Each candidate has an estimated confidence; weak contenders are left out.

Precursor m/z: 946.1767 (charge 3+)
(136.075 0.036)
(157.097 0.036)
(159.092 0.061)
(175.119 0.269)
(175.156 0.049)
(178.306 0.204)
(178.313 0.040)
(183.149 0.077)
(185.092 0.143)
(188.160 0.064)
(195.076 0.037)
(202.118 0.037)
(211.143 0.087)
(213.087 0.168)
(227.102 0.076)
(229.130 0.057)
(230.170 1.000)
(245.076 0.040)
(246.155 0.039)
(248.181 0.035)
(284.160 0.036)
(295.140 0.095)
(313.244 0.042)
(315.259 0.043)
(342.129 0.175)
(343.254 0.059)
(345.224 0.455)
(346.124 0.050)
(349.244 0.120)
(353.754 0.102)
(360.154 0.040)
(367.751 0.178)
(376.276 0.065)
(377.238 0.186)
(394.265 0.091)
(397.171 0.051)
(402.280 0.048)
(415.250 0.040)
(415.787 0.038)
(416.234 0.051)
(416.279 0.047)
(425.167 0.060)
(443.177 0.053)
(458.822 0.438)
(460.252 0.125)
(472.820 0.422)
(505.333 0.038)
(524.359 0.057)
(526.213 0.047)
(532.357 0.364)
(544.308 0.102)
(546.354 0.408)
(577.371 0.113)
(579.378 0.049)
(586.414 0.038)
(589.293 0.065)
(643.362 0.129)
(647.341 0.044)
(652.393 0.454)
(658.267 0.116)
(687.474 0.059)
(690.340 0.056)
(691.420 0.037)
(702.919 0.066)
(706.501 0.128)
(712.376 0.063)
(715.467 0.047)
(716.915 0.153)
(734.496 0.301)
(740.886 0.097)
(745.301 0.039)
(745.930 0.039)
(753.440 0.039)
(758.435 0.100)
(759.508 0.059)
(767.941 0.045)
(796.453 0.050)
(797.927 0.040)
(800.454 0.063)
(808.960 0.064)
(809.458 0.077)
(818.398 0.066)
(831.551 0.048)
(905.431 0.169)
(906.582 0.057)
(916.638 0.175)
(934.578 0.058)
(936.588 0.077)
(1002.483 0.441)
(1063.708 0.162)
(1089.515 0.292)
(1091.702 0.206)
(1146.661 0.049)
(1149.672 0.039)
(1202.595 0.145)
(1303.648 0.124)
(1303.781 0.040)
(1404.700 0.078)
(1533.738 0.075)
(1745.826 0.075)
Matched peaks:
175.119  y(1) +R
246.155  y(2) +A
345.224  y(3) +V
460.252  y(4) +D
589.293  y(5) +E
690.340  y(6) +T
818.398  y(7) +Q
905.431  y(8) +S
1002.483  y(9) +P
1089.515  y(10) +S
1202.595  y(11) +L
1303.648  y(12) +T
1404.700  y(13) +T
1533.738  y(14) +E
1745.826  y(16) +PD
377.238  b(1) +(+229.16)-F
734.496  b(2) +K(+229.16)
367.751  b(2)(2+)
831.551  b(3) +P
416.279  b(3)(2+)
472.820  b(4)(2+) +L
1091.702  b(5) +F
546.354  b(5)(2+)
1303.781  b(7) +PD
652.393  b(7)(2+)
716.915  b(8)(2+) +E
229.130  y(2)-NH3
758.435  b(9)-H2O(2+)
808.960  b(10)-H2O(2+)
349.244  a(1)
706.501  a(2)
1063.708  a(5)
157.097  internal-SP-CO
183.149  internal-PL-CO
185.092  internal-SP
211.143  internal-PL
213.087  internal-PD
245.076  internal-DE
342.129  internal-PDE
346.124  internal-DET
360.154  internal-FPD
443.177  internal-PDET
658.267  internal-PSQTED
715.467  internal-K(+229.16)PLF
230.170  whole tag
809.458  b(10)-H2O(2+) M+1
Top hit: (+229.16)-FK(+229.16)PLFPDETTLSPSQTEDVAR - near certain, 99%
Mods: a TMT 6/10/11-plex tag on the N-terminus and a TMT 6/10/11-plex tag on K2
Calculated mass: 2835.5060 Da
Protein match: Sushi domain-containing protein 2 (Susd2, Q9DBX3)
Species: Mus musculus
Specificity: one end was not made by the enzyme

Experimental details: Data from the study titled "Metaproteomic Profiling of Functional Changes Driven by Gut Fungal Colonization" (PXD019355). Organism(s): Mus musculus. Recorded for this sample: material: jejunal tissue. Digested with trypsin. Fragmentation: HCD; instrument: Orbitrap Fusion Lumos.